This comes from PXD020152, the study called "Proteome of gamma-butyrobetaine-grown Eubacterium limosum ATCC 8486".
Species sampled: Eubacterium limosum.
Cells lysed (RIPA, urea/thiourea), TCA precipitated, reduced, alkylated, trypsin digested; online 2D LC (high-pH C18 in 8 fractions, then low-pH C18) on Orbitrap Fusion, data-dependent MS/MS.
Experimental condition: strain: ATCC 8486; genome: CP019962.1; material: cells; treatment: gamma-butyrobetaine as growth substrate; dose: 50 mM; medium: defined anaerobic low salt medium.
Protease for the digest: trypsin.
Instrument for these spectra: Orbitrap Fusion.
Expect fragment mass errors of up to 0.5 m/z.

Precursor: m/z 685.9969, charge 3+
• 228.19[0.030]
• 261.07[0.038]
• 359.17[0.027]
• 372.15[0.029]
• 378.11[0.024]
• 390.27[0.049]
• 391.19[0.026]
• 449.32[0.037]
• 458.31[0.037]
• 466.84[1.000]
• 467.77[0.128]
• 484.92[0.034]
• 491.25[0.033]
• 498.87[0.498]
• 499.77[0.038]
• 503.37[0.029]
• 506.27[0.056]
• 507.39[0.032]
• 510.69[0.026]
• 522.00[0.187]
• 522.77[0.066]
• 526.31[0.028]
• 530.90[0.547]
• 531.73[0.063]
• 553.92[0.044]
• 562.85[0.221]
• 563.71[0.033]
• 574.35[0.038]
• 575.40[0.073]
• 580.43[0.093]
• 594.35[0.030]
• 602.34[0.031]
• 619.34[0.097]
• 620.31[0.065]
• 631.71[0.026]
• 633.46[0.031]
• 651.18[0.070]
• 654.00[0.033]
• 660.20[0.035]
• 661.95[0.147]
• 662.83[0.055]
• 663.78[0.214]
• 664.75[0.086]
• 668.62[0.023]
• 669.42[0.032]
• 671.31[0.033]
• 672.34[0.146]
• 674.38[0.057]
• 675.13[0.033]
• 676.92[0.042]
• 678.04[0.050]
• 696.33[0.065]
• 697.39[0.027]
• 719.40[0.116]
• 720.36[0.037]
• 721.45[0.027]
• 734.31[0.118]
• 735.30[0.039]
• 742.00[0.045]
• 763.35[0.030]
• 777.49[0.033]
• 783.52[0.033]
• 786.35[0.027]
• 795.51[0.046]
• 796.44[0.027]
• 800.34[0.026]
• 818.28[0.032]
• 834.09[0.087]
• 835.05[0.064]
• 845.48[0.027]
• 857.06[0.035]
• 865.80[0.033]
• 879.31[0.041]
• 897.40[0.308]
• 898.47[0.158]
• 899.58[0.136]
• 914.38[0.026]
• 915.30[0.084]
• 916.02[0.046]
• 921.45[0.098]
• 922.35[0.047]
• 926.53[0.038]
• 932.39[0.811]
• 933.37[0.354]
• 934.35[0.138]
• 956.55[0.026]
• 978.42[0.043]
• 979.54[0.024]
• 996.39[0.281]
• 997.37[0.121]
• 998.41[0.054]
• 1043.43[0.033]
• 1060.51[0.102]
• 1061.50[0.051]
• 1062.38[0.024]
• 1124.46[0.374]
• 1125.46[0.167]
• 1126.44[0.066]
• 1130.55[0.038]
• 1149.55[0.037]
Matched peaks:
261.07: y2 +NK
390.27: y3 +E
574.35: y5 +AL
932.39: y8 +PNM(+15.99)
466.84: y8²⁺
1060.51: y9 +Q
530.90: y9²⁺
580.43: y10²⁺ +V
661.95: y11²⁺ +Y
719.40: y12²⁺ +D
921.45: y15²⁺ +EFQ
491.25: b4
619.34: b5 +Q
734.31: b6 +D
897.40: b7 +Y
996.39: b8 +V
498.87: b8²⁺
1124.46: b9 +Q
562.85: b9²⁺
834.09: b14²⁺
372.15: y3-H2O
735.30: b6 isotope
933.37: y8 isotope
997.37: b8 isotope
1061.50: y9 isotope
1125.46: b9 isotope
Candidate peptides:
1) ITEFQDYVQPNM(+15.99)ALENK (very high)
Formula: C90H138N22O31S
Error: +3.4 ppm
Share of listed intensity explained: 61%
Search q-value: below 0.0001
Order taken from the database: I1-T2, E3-F4, P10-M12, A13-L14, N16-K17